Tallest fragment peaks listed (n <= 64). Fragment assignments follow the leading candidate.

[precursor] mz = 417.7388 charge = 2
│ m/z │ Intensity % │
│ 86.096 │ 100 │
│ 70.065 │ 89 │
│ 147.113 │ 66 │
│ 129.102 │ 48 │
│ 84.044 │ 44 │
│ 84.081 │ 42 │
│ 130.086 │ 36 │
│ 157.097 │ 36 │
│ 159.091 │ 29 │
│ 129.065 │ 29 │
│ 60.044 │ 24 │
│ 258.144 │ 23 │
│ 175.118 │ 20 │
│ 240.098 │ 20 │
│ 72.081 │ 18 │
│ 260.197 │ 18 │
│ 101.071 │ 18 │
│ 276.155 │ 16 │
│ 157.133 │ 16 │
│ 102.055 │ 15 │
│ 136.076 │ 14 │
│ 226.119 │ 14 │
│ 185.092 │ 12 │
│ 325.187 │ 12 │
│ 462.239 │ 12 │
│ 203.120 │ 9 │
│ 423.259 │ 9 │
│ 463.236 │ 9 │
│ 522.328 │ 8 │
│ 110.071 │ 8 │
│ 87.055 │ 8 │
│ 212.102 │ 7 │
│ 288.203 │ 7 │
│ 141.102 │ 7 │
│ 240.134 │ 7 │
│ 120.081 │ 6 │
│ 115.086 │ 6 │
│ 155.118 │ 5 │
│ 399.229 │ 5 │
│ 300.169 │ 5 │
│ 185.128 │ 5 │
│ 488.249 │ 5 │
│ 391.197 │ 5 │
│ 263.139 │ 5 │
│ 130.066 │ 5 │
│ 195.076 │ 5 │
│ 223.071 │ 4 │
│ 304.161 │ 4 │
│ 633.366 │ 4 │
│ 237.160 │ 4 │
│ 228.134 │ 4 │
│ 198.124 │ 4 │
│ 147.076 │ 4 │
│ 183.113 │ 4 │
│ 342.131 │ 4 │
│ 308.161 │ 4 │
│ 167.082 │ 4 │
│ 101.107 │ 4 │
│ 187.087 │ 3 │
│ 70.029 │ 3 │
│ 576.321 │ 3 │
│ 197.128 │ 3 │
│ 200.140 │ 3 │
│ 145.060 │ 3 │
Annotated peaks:
m/z 60.04: a1
m/z 70.07: immonium P
m/z 72.08: immonium V
m/z 84.04: immonium Q-NH3
m/z 84.08: immonium K-NH3
m/z 86.10: immonium L/I
m/z 101.07: immonium Q
m/z 101.11: immonium K
m/z 129.10: y1-H2O
m/z 130.09: y1-NH3
m/z 136.08: immonium Y
m/z 147.11: y1
m/z 157.10: a2
m/z 167.08: b2-H2O
m/z 185.09: b2
m/z 198.12: int PQ-CO
m/z 200.14: int QV-CO
m/z 226.12: int PQ
m/z 228.13: int QV
m/z 260.20: y2
m/z 263.14: int VY
m/z 325.19: int PQV
m/z 391.20: int QVY
m/z 423.26: y3
m/z 488.25: int PQVY
m/z 522.33: y4
Possible peptides: {"SPQVYLK": "98%"}
Mods: none; Elemental formula: C39H63N9O11; Theoretical neutral mass: 833.4647 Da; Error: -2.0 ppm; Share of listed intensity explained: 66%; Protein: UBX domain-containing protein 8 (UBXN8, O00124); Protein positions: 64-70; Species: Homo sapiens

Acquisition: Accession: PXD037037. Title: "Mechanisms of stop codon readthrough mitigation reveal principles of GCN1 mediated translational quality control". The study's record names Caenorhabditis elegans and Homo sapiens. The peptides result from digestion with trypsin. Precursors were fragmented using HCD; instrument: Q Exactive HF.